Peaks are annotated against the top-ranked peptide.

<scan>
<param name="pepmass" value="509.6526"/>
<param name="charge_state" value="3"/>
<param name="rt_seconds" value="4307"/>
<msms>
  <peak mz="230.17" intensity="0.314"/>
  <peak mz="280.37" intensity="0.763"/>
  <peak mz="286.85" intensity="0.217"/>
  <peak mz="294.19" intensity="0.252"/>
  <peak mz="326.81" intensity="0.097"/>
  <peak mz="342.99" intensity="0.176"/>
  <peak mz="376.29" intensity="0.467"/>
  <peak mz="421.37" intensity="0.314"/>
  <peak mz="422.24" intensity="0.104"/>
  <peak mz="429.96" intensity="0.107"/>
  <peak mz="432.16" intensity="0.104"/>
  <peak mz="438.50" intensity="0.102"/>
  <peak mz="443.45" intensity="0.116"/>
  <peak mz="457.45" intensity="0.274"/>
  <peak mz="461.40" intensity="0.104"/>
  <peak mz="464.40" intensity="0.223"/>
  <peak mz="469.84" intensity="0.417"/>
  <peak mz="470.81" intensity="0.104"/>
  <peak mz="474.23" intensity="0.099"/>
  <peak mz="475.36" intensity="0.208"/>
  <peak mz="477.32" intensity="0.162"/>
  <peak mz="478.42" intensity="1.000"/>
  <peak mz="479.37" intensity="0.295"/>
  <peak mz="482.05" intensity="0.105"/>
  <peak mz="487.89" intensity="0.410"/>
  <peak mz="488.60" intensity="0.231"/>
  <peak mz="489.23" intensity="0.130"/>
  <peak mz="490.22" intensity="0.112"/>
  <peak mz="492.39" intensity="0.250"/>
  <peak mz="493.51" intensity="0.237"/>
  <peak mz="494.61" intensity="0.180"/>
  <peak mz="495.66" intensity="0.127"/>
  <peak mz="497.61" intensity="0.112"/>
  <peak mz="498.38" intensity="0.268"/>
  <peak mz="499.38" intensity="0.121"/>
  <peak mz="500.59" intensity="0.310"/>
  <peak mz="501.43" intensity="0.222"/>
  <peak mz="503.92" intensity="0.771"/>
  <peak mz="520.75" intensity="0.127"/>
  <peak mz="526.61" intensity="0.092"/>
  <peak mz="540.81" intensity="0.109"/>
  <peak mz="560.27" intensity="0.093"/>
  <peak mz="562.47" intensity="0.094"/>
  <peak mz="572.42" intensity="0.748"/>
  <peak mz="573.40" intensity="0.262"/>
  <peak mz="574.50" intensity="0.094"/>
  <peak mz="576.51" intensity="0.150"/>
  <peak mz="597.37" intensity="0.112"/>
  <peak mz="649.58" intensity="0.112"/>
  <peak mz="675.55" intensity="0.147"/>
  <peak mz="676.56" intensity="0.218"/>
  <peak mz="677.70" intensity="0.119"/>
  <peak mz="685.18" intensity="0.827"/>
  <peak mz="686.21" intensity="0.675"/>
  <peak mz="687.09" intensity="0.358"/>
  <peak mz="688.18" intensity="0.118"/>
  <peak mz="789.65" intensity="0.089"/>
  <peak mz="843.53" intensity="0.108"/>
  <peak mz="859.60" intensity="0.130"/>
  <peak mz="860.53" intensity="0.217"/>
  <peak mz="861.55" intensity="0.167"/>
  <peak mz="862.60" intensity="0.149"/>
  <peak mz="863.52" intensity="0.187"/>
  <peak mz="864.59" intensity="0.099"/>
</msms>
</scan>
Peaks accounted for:
b6^2 478.42
precursor-H2O^3 503.92
y3 572.42
y1 376.29
b5^2 421.37
y3 isotope 573.40
y2 475.36
b8^2 576.51
b3-NH3 597.37
Peptide call: [+229.1629]-REVLNNPVK[+229.1629] (prob. 0.90)
Formula: C62[13C]8H121N17[15N]2O18 | Monoisotopic mass: 1525.9346 Da | Precursor error: +0.9 ppm | Share of listed intensity explained: 27% | Cleavages seen: 4 of 8 | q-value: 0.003 | From protein: Pre-mRNA-splicing factor CWC25 homolog (CWC25, Q9NXE8) | Position in protein: 151-159 | Species: Homo sapiens | Observed mass: 1525.936 Da

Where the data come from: In terms of species, the sample is from Homo sapiens. Protease: trypsin. Fragmentation by CID; spectra measured on Orbitrap Fusion. Low-resolution MS/MS; allow 0.5 m/z on fragment masses.